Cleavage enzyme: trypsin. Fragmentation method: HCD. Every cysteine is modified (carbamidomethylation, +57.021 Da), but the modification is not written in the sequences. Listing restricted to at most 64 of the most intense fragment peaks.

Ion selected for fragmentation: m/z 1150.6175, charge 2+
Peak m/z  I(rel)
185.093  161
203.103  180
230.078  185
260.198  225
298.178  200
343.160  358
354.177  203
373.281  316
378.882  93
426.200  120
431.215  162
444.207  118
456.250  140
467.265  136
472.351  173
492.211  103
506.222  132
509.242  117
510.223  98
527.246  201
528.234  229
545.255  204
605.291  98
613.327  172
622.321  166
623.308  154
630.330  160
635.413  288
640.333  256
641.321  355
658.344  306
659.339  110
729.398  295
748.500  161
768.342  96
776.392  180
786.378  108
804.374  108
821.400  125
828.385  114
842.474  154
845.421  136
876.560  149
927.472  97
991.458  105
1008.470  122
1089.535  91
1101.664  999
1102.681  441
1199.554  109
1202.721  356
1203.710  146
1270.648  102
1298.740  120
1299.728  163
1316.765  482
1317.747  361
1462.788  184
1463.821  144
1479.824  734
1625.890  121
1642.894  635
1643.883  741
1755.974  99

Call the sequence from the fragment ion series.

Since the precursor at m/z 1150.6175 has charge 2+, its neutral mass is 2299.220 Da.

For the y series, read from the C-terminus and start from water plus a proton (19.018):
y2 260.198: +241.180 = tentatively K + L/I, order unknown
y3 373.281: +113.083 = L/I
y4 472.351: +99.070 = V
y5 635.413: +163.062 = Y
y6 748.500: +113.087 = L/I
y7 876.560: +128.060 = Q
y9 1101.664: +225.104 = tentatively P + Q, order unknown
y10 1202.721: +101.057 = T
y11 1316.765: +114.044 = N
y12 1479.824: +163.059 = Y
y13 1642.894: +163.070 = Y
y14 1755.974: +113.080 = L/I
Interval from the last y ion to the full peptide (MH+): 544.25 = residues not identified by this step

From the N-terminus, the b series, with one proton (1.007) as its origin:
b2 203.103: +202.096 = tentatively A + M, or T + T, order unknown
b4 431.215: +228.112 = tentatively D + L/I, or E + V, or M + P, order unknown
b5 545.255: +114.040 = N
b6 658.344: +113.089 = L/I
b7 821.400: +163.056 = Y
b? 1199.554: +378.154 = residues not identified by this step

Reading, N- to C-terminus: [202.096][228.112]NLYYNT[225.104]QLYVL[241.180] (unresolved stretches are given as masses). Read L as L or I.

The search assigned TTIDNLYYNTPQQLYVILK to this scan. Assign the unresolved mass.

- TT: calculated 202.095, observed 202.096
- ID: calculated 228.111, observed 228.112
- PQ: calculated 225.111, observed 225.104
- LK: calculated 241.179, observed 241.180
Calculated mass 2299.210 Da; observed 2299.220 Da.

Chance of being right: 99%
Labelled peaks:
- 185.093: b2-H2O
- 203.103: b2
- 230.078: internal DN
- 260.198: y2
- 298.178: b3-H2O
- 343.160: internal IDN
- 354.177: internal PQQ
- 373.281: y3
- 431.215: b4
- 444.207: internal TIDN
- 456.250: internal IDNL
- 467.265: internal PQQL
- 472.351: y4
- 506.222: internal DNLY
- 527.246: b5-H2O
- 528.234: b5-NH3
- 545.255: b5
- 630.330: internal PQQLY
- 635.413: y5
- 640.333: b6-H2O
- 641.321: b6-NH3
- 658.344: b6
- 729.398: internal PQQLYV
- 748.500: y6
- 804.374: b7-NH3
- 821.400: b7
- 876.560: y7
- 1101.664: y9
- 1199.554: b10
- 1202.721: y10
- 1298.740: y11-H2O
- 1299.728: y11-NH3
- 1316.765: y11
- 1462.788: y12-NH3
- 1479.824: y12
- 1642.894: y13
- 1643.883: y13 iso1
- 1755.974: y14